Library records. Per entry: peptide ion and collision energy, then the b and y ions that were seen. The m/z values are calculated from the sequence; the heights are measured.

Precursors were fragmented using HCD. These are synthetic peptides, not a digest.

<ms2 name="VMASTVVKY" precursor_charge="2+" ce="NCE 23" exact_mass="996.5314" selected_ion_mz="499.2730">
<mass_to_charge>182.081 231.116 302.153 310.176 384.219 389.185 408.736 409.245 449.739 508.313 589.301 609.361 688.370 696.393 767.430 816.465 898.470</mass_to_charge>
<int>8 36 7 10 1 1 2 4 5 3 4 5 4 17 100 2 20</int>
<label>"y_1" "b_2" "b_3" "y_2" "y_7 2+" "b_4" "b_8 2+" "y_3" "y_8 2+" "y_4" "b_6" "y_5" "b_7" "y_6" "y_7" "b_8" "y_8"</label>
</ms2>

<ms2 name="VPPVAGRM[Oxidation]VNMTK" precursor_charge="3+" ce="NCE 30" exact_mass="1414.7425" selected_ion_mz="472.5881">
<mass_to_charge>147.113 197.128 248.160 294.181 379.201 412.726 493.244 512.257 561.792 592.312 610.318 658.844 1023.507</mass_to_charge>
<int>11 18 10 1 3 1 3 9 8 1 100 11 3</int>
<label>"y_1" "b_2" "y_2" "b_3" "y_3" "b_8 2+" "y_4" "y_9 2+" "y_10 2+" "y_5" "y_11 2+" "y_12 2+" "y_9"</label>
</ms2>

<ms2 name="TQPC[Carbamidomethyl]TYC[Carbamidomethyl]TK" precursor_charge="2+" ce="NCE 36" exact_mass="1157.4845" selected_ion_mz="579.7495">
<mass_to_charge>147.113 230.114 248.160 408.191 465.196 571.254 672.302 832.333 929.386</mass_to_charge>
<int>15 40 10 32 29 18 30 32 100</int>
<label>"y_1" "b_2" "y_2" "y_3" "y_7 2+" "y_4" "y_5" "y_6" "y_7"</label>
</ms2>

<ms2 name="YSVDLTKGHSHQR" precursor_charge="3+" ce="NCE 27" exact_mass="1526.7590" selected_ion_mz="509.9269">
<mass_to_charge>175.119 251.103 264.138 303.178 332.667 350.171 361.178 425.226 440.236 465.198 475.749 501.256 527.268 532.291 589.805 639.339 664.327 679.330 682.855 721.349 849.444 950.492</mass_to_charge>
<int>3 25 1 3 1 1 3 5 3 3 17 4 9 29 74 100 4 1 99 12 4 2</int>
<label>"y_1" "b_2" "y_4 2+" "y_2" "y_5 2+" "b_3" "y_6 2+" "y_7 2+" "y_3" "b_4" "y_8 2+" "b_9 2+" "y_4" "y_9 2+" "y_10 2+" "y_11 2+" "y_5" "b_6" "y_12 2+" "y_6" "y_7" "y_8"</label>
</ms2>

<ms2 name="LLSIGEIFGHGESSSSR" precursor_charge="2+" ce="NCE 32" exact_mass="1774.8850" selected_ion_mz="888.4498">
<mass_to_charge>175.119 227.175 262.151 314.207 349.183 423.689 436.215 452.199 484.313 523.247 525.734 582.276 613.356 646.797 652.290 675.308 709.311 726.440 731.850 775.366 831.908 846.370 903.391 930.529 1050.460 1067.588 1124.610 1163.544 1253.652 1292.587 1349.608 1462.692 1549.724</mass_to_charge>
<int>5 29 2 37 4 7 5 4 2 19 9 12 10 6 7 31 45 3 25 57 12 29 73 1 100 6 2 39 4 18 83 12 27</int>
<label>"y_1" "b_2" "y_2" "b_3" "y_3" "y_8 2+" "y_4" "y_9 2+" "b_5" "y_5" "y_10 2+" "y_11 2+" "b_6" "y_12 2+" "y_6" "y_13 2+" "y_7" "b_7" "y_14 2+" "y_15 2+" "y_16 2+" "y_8" "y_9" "b_9" "y_10" "b_10" "b_11" "y_11" "b_12" "y_12" "y_13" "y_14" "y_15"</label>
</ms2>

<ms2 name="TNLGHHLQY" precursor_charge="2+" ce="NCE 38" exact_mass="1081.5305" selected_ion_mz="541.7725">
<mass_to_charge>182.081 216.098 310.140 329.182 349.174 387.206 451.236 523.262 560.283 660.321 697.342 754.363 773.405 867.447 901.464 981.490</mass_to_charge>
<int>100 38 3 5 1 1 3 4 11 13 3 6 8 3 9 2</int>
<label>"y_1" "b_2" "y_2" "b_3" "y_5 2+" "b_7 2+" "b_8 2+" "b_5" "y_4" "b_6" "y_5" "y_6" "b_7" "y_7" "b_8" "y_8"</label>
</ms2>

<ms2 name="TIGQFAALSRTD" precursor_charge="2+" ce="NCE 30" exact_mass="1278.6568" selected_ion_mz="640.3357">
<mass_to_charge>134.045 215.139 235.092 272.160 391.194 400.219 478.226 504.759 547.287 573.817 589.812 591.310 618.325 662.347 733.384 880.452 1008.511 1045.579 1065.532</mass_to_charge>
<int>2 44 3 7 6 10 26 2 4 3 1 26 1 44 63 64 8 1 100</int>
<label>"y_1" "b_2" "y_2" "b_3" "y_3" "b_4" "y_4" "y_9 2+" "b_5" "b_11 2+" "y_11 2+" "y_5" "b_6" "y_6" "y_7" "y_8" "y_9" "b_10" "y_10"</label>
</ms2>

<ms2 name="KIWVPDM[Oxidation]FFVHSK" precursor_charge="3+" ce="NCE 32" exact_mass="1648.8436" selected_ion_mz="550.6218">
<mass_to_charge>147.113 234.145 242.186 371.204 428.266 456.226 470.272 527.334 562.266 611.800 617.341 704.840 739.414 764.409 886.449 911.444 1026.471 1123.524</mass_to_charge>
<int>50 42 15 78 19 13 76 97 100 11 96 10 70 83 21 21 19 48</int>
<label>"y_1" "y_2" "b_2" "y_3" "b_3" "y_7 2+" "y_4" "b_4" "y_9 2+" "y_10 2+" "y_5" "y_11 2+" "b_6" "y_6" "b_7" "y_7" "y_8" "y_9"</label>
</ms2>

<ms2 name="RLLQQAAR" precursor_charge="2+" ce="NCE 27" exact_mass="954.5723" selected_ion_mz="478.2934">
<mass_to_charge>175.119 320.200 355.719 383.277 511.335 573.310 639.394 686.394 710.431 781.468 799.478</mass_to_charge>
<int>90 10 21 12 19 9 20 22 30 100 52</int>
<label>"y_1" "b_5 2+" "b_6 2+" "b_3" "b_4" "y_5" "b_5" "y_6" "b_6" "b_7" "y_7"</label>
</ms2>

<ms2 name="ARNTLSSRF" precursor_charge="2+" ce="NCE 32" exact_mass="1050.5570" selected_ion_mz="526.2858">
<mass_to_charge>166.086 228.146 409.219 443.236 443.746 496.251 556.320 609.336 643.352 710.383 730.384 824.426</mass_to_charge>
<int>45 24 8 12 87 59 38 44 32 38 28 100</int>
<label>"y_1" "b_2" "y_3" "b_4" "b_8 2+" "y_4" "b_5" "y_5" "b_6" "y_6" "b_7" "y_7"</label>
</ms2>

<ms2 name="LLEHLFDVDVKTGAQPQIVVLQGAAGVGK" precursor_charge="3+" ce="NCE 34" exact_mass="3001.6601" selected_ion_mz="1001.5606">
<mass_to_charge>147.113 204.134 227.175 247.142 280.164 303.203 360.224 431.261 493.277 502.298 559.320 606.361 687.378 753.429 800.462 868.456 899.531 946.499 967.525 998.599 1082.552 1111.683 1181.620 1336.795 1666.880</mass_to_charge>
<int>42 57 28 12 18 14 61 50 99 23 67 93 37 43 79 63 69 25 45 67 100 22 57 98 21</int>
<label>"y_1" "y_2" "b_2" "b_4 2+" "y_7 2+" "y_3" "y_4" "y_5" "b_4" "y_6" "y_7" "b_5" "y_8" "b_6" "y_9" "b_7" "y_10" "b_17 2+" "b_8" "y_11" "b_9" "y_12" "b_10" "y_14" "b_15"</label>
</ms2>

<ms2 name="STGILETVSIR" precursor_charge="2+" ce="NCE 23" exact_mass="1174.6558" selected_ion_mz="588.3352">
<mass_to_charge>175.119 189.087 246.108 288.203 359.193 375.235 409.243 465.785 472.277 474.303 494.295 544.819 575.351 601.319 702.367 704.394 801.435 817.478 888.467 930.562 987.583 1001.551</mass_to_charge>
<int>14 22 15 13 35 15 5 2 15 9 6 4 21 5 2 51 2 100 4 6 37 3</int>
<label>"y_1" "b_2" "b_3" "y_2" "b_4" "y_3" "y_7 2+" "y_8 2+" "b_5" "y_4" "y_9 2+" "y_10 2+" "y_5" "b_6" "b_7" "y_6" "b_8" "y_7" "b_9" "y_8" "y_9" "b_10"</label>
</ms2>

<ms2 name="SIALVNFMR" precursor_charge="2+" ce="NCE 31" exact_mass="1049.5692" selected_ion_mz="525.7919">
<mass_to_charge>175.119 201.123 272.160 306.159 385.245 453.228 484.313 567.271 666.339 779.423 850.460</mass_to_charge>
<int>8 43 27 2 4 5 1 26 42 31 100</int>
<label>"y_1" "b_2" "b_3" "y_2" "b_4" "y_3" "b_5" "y_4" "y_5" "y_6" "y_7"</label>
</ms2>

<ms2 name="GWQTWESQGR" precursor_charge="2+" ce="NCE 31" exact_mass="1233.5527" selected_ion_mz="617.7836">
<mass_to_charge>175.119 232.140 244.108 360.199 372.167 381.680 447.231 473.214 496.233 576.274 762.353 863.401 991.459</mass_to_charge>
<int>9 13 55 9 14 2 50 8 3 58 65 100 39</int>
<label>"y_1" "y_2" "b_2" "y_3" "b_3" "y_6 2+" "y_4" "b_4" "y_8 2+" "y_5" "y_6" "y_7" "y_8"</label>
</ms2>